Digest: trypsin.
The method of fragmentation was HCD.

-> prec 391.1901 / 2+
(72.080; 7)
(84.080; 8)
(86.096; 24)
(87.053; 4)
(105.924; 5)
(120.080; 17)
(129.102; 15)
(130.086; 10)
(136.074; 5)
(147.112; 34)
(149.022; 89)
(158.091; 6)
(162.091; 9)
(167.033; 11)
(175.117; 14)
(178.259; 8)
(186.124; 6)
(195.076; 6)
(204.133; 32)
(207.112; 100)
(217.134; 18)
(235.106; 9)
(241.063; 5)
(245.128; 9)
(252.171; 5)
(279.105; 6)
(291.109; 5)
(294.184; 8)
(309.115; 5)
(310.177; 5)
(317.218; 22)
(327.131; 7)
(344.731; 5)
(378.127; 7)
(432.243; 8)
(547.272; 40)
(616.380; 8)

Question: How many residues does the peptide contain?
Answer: Its length is 7 residues.

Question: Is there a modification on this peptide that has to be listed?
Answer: None to report.

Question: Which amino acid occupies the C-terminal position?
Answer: Lysine, i.e. K.

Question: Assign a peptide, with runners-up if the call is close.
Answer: SFDDLGK - 99%

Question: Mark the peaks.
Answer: 207.112 a2 | 547.272 y5 | 147.112 y1 | 204.133 y2 | 86.096 Imm-L/I | 317.218 y3 | 120.080 Imm-F | 129.102 y1-18 | 130.086 y1-17 | 235.106 b2 | 432.243 y4 | 84.080 Imm-K-17 | 378.127 internal FDD | 186.124 y2-18